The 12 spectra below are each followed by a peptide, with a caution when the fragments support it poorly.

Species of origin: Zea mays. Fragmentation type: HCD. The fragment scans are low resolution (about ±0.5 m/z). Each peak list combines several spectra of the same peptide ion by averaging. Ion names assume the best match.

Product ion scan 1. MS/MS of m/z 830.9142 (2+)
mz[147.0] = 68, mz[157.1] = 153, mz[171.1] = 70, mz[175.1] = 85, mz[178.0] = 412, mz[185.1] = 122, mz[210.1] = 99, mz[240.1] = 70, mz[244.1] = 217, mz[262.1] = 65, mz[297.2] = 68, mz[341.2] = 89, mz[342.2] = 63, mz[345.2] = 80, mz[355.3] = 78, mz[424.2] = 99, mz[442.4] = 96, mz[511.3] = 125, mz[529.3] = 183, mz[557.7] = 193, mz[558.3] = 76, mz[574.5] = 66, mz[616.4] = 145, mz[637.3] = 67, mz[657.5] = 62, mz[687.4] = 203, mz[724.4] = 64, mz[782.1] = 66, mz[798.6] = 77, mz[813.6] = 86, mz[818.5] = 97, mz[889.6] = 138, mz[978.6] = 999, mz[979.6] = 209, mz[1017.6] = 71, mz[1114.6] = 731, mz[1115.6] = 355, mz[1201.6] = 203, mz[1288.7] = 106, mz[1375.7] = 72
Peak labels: 157.1 a2 | 185.1 b2 | 244.1 y2 | 345.2 y3 | 355.3 b4-H2O | 424.2 y4-H2O | 442.4 y4 | 511.3 y5-H2O | 529.3 y5 or b6-H2O | 557.7 y11++ | 616.4 y6 | 687.4 y7 | 818.5 y8 | 889.6 y9 | 1114.6 y11 | 1115.6 y11 13C | 1201.6 y12 | 1288.7 y13 | 1375.7 y14
Proposed peptide: ALTSSSPQAMASSPTPK (99%)

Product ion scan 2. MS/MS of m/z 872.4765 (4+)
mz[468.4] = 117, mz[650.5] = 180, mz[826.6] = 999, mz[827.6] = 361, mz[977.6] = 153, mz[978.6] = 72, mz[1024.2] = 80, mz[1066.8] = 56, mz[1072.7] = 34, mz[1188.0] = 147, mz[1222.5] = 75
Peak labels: 650.5 b14++ | 826.6 y8 | 827.6 y8 13C | 977.6 b10 | 978.6 b10 13C | 1188.0 b24++
Proposed peptide: ELVAAVADHAPPGALVHVISDPVDSTVPVAAEVLK (60%)

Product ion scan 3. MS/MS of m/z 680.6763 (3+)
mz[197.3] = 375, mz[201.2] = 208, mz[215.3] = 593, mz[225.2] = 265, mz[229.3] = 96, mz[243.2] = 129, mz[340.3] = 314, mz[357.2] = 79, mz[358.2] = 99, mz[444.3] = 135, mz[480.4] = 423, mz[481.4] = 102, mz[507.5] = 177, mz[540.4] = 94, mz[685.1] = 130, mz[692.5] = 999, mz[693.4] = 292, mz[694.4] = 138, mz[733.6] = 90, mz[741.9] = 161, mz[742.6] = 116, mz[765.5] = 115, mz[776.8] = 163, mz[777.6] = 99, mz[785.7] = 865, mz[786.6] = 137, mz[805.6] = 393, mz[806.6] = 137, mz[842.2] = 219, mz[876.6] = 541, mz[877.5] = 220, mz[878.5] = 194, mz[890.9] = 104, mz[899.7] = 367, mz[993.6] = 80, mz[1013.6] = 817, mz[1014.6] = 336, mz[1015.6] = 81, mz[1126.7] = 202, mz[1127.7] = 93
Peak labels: 215.3 a2 | 225.2 b2-H2O | 243.2 b2 | 340.3 b3-H2O | 358.2 b3 | 480.4 y4 | 481.4 y4 13C | 507.5 y9++ | 540.4 b5-H2O | 685.1 y12++ | 692.5 y6 | 693.4 y6 13C | 741.9 y13++ | 785.7 y14++ | 805.6 y7 | 806.6 y7 13C | 842.2 y15++ | 876.6 y8 | 877.5 y8 13C | 899.7 y16++ | 1013.6 y9 | 1014.6 y9 13C | 1126.7 y10 | 1127.7 y10 13C
Proposed peptide: ELDLSNNQIHALPDTFGR (99%)

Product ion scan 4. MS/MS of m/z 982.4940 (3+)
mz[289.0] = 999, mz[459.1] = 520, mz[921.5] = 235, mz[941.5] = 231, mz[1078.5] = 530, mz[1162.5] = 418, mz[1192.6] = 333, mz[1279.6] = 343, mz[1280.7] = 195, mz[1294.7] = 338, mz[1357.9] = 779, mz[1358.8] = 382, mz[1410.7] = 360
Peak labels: 289.0 b3 | 459.1 b5 | 921.5 y9 | 941.5 b9 | 1192.6 y12 | 1279.6 y13 | 1280.7 y13 13C | 1357.9 y26++
Proposed peptide: AC(cam)GAVIVNRPEELQESDVGTGAGLFEVK (90%)

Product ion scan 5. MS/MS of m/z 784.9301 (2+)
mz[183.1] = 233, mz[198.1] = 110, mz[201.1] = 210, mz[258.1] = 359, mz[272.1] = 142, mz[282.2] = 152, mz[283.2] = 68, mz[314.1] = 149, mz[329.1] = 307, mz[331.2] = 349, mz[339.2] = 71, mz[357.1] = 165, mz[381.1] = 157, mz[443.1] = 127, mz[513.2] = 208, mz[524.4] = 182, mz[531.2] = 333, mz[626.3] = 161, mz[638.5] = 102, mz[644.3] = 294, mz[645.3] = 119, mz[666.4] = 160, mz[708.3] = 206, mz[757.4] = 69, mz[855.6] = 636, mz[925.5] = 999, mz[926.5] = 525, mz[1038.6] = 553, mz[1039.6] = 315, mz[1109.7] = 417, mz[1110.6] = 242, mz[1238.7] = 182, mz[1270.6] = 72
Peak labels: 314.1 b3-NH3 | 331.2 y3 | 443.1 b4-NH3 | 513.2 b5-H2O | 531.2 b5 | 626.3 b6-H2O | 644.3 b6 or y6 | 757.4 y7 | 925.5 y9 | 926.5 y9 13C | 1038.6 y10 | 1039.6 y10 13C | 1109.7 y11 | 1110.6 y11 13C | 1238.7 y12
Proposed peptide: DSQEALAPLVDVALK (99%)

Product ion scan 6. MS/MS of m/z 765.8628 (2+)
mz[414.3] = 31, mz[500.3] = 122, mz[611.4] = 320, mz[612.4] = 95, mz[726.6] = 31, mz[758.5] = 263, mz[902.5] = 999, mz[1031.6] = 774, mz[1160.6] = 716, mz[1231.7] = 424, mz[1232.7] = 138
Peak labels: 414.3 y7-H2O++ | 500.3 b5 | 611.4 y5 | 612.4 y5 13C | 758.5 y6 | 902.5 y8 | 1031.6 y9 | 1160.6 y10 | 1231.7 y11 | 1232.7 y11 13C
Proposed peptide: ADLAEEGSFHDAIR (90%)

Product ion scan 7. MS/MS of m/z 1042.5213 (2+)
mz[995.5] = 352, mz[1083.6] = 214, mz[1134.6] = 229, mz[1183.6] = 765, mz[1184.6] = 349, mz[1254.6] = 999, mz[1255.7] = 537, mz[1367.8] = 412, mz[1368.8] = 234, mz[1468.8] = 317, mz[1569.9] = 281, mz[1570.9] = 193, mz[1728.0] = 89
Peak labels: 995.5 y11 | 1183.6 y13 | 1184.6 y13 13C | 1254.6 y14 | 1255.7 y14 13C | 1367.8 y15 | 1368.8 y15 13C | 1468.8 y16 | 1569.9 y17 | 1570.9 y17 13C | 1728.0 y19
Proposed peptide: AALTSATTLATSSASEAASASSK (90%)

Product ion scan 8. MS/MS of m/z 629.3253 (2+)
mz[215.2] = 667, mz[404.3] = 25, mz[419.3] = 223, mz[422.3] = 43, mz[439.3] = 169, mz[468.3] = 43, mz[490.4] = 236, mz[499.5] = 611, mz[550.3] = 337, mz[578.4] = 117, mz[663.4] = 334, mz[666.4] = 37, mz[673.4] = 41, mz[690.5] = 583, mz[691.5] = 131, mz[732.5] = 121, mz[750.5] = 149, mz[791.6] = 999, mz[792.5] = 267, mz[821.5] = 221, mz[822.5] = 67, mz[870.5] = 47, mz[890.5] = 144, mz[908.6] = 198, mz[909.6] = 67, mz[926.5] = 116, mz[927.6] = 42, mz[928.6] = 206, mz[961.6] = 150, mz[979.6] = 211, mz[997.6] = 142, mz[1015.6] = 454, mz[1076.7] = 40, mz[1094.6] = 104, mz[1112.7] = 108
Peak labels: 215.2 a2 | 419.3 y4 | 439.3 a4 | 490.4 y5 | 499.5 b10++ or y10-H2O++ | 550.3 b5-H2O | 663.4 b6-H2O | 673.4 y7-NH3 | 690.5 y7 | 691.5 y7 13C | 750.5 b7-H2O | 791.6 y8 | 792.5 y8 13C | 821.5 b8-H2O | 908.6 b9-H2O | 909.6 b9-H2O 13C | 926.5 b9 | 927.6 b9 13C | 928.6 y9 | 979.6 b10-H2O | 997.6 b10 | 1015.6 y10 | 1094.6 b11-NH3
Proposed peptide: EISHTISASANK (99%)

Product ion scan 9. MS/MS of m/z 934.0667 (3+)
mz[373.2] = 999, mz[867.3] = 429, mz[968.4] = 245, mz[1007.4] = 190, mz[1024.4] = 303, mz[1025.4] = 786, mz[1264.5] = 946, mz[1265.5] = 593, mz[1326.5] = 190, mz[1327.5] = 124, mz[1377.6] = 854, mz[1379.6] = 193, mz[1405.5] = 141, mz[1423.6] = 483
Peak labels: 373.2 y3 | 867.3 y7 | 968.4 y8 | 1007.4 y9-H2O | 1025.4 y9 | 1264.5 b12 | 1265.5 b12 13C | 1326.5 y12 | 1377.6 b13 | 1405.5 y13-H2O | 1423.6 y13
Proposed peptide: AAAEEAGHPEWDLPDDAGTYN(deam)DTPEK (90%)

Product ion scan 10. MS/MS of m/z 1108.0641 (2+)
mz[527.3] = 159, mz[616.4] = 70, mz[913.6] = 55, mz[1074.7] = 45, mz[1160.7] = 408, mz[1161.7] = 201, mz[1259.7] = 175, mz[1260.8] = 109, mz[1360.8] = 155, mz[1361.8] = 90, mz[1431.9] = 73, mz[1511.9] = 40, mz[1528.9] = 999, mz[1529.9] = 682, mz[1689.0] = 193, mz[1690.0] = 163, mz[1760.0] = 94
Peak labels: 527.3 b6 | 913.6 y9 | 1160.7 y11 | 1161.7 y11 13C | 1259.7 y12 | 1260.8 y12 13C | 1360.8 y13 | 1361.8 y13 13C | 1431.9 y14 | 1511.9 y15-NH3 | 1528.9 y15 | 1529.9 y15 13C | 1689.0 y16 | 1690.0 y16 13C | 1760.0 y17
Proposed peptide: AALEAAC(cam)PATVSC(cam)ADILALAAR (90%)

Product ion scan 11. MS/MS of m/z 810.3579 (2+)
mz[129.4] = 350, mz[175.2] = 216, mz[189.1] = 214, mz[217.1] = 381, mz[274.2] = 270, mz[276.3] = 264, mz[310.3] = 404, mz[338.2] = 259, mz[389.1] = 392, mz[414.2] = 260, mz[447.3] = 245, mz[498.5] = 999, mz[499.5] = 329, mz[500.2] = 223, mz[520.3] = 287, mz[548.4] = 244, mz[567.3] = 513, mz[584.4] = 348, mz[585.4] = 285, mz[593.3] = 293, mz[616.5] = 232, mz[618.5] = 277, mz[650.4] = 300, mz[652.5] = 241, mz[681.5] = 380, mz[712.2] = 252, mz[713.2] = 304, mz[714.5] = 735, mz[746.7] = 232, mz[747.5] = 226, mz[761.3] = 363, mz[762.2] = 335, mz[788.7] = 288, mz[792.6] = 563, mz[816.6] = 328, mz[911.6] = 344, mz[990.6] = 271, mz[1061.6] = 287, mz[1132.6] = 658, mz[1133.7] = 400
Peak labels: 189.1 a2 | 217.1 b2 | 274.2 b3 | 310.3 y2 | 389.1 b4 | 447.3 y3 | 584.4 y4 | 616.5 y10++ | 747.5 y5 | 990.6 y7 | 1061.6 y8 | 1132.6 y9 | 1133.7 y9 13C
Proposed peptide: DTGDVAADQYHHYK (99%)

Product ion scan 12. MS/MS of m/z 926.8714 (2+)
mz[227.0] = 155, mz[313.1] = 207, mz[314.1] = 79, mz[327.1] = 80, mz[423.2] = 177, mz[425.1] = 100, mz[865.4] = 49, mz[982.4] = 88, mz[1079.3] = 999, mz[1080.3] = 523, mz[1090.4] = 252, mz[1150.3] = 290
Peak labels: 227.0 b2-NH3 | 313.1 b3-H2O | 423.2 y3 | 982.4 y8 | 1079.3 y9 | 1080.3 y9 13C | 1150.3 y10
Proposed peptide: DQSEQDAPDVDDDFEK (90%)